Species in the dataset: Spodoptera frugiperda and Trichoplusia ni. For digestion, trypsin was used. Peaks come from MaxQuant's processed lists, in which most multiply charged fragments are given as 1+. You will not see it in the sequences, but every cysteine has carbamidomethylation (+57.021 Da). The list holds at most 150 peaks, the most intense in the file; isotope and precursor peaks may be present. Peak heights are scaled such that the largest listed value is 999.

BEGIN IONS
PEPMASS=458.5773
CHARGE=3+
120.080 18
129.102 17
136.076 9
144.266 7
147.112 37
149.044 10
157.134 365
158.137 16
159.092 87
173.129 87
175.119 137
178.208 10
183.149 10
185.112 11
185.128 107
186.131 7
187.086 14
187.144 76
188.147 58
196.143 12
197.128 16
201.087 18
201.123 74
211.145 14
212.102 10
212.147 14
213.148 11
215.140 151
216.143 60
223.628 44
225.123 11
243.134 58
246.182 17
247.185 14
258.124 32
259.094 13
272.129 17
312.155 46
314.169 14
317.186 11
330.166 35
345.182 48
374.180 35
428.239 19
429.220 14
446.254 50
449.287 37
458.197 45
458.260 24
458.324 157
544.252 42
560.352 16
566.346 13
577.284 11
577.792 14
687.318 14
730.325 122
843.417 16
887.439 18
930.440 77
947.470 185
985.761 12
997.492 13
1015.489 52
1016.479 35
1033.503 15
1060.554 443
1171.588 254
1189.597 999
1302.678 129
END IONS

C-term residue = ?
R, arginine.

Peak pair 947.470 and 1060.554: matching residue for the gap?
It works out to 113.084, which fits leucine or isoleucine (L/I) (residue mass 113.084).

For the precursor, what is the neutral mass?
M = (m/z − 1.00728) × 3 = 1372.710 Da.

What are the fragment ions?
1189.597 (y9), 1060.554 (y8), 157.134 (a2), 1171.588 (y9-H2O), 947.470 (y7), 215.140 (internal LE-CO), 175.119 (y1), 1302.678 (y10), 730.325 (y5-NH3), 185.128 (b2), 173.129 (internal LS-CO), 159.092 (Imm-W), 930.440 (y7-NH3), 201.123 (internal LS), 243.134 (internal LE), 312.155 (internal ELS-H2O), 223.628 (y3 2+), 544.252 (y4-NH3), 330.166 (internal ELS), 374.180 (y5 2+), 428.239 (y3-H2O), 158.137 (a2 isotope), 843.417 (y6-NH3), 314.169 (b3), 429.220 (y3-NH3), 225.123 (internal LE-H2O), 186.131 (b2 isotope)

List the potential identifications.
1) ALELSLWDRDR: firm